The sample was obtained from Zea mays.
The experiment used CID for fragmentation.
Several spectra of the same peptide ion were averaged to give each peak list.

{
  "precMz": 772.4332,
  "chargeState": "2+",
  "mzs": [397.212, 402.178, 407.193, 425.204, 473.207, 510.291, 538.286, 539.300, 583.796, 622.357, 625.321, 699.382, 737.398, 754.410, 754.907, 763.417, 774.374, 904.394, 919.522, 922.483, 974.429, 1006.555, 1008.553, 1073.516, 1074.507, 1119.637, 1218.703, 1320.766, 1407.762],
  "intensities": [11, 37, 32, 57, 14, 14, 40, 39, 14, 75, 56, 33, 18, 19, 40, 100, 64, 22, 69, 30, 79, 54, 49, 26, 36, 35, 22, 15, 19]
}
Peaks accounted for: 622.357 (y6), 919.522 (y9), 1006.555 (y10), 1119.637 (y11), 1218.703 (y12), 425.204 (b4), 538.286 (b5), 625.321 (b6), 922.483 (b9), 407.193 (b4-18), 397.212 (a4), 510.291 (a5), 763.417 (precursor-18^2)
What it could be:
* HSTVISPSLPIHGAK | confident, 99%
Modified residues: none; Elemental formula: C69H114N20O20; Matched intensity: 53%; Order not fixed by the main ion series: H1-T3, P7-L9, P10-K15